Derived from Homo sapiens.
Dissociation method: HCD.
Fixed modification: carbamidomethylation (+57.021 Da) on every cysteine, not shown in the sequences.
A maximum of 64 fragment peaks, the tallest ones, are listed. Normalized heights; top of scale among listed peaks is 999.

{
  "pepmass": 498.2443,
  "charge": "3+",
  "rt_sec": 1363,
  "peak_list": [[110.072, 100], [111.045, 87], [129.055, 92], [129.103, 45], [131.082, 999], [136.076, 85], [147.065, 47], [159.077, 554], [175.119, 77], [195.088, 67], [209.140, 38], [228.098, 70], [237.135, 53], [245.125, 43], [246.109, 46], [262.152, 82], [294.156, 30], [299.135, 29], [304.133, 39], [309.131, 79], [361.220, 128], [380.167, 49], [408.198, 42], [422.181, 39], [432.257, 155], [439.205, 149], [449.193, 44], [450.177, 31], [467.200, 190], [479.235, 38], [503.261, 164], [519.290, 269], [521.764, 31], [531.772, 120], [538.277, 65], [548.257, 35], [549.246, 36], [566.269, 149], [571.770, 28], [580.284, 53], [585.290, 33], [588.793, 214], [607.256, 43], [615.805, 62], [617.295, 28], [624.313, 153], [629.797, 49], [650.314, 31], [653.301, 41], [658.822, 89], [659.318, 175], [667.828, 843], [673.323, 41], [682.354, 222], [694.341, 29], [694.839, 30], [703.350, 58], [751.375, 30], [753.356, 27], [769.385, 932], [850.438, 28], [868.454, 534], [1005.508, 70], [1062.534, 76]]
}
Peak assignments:
y1	175.12
y2	262.15
y3	361.22
y4	432.26
y5	519.29
y6	682.35
y7	769.39
y8	868.45
y9	1005.51
y9^2+	503.26
y10	1062.53
y10^2+	531.77
y11^2+	588.79
y12^2+	624.31
y13^2+	667.83
y14^2+	703.35
b2	159.08
b3	246.11
y2-NH3	245.13
y7-H2O	751.38
y8-H2O	850.44
y11-NH3^2+	580.28
y13-H2O^2+	658.82
y13-NH3^2+	659.32
y14-H2O^2+	694.34
y14-NH3^2+	694.84
b3-H2O	228.10
b4-H2O	299.14
b7-H2O	607.26
b7-H2O^2+	304.13
a2	131.08
int(GH)	195.09
int(HV-CO)	209.14
int(HV)	237.14
int(GHV)	294.16
int(NGH)	309.13
int(ANGH)	380.17
int(NGHV)	408.20
H immonium	110.07
Y immonium	136.08
Peptide: SASANGHVSYSAVSR
Reliability: very high, 99%
Chemical formula: C61H97N21O23 | Calculated monoisotopic mass: 1491.7066 Da | Organism: Homo sapiens | Neutral mass: 1491.711 Da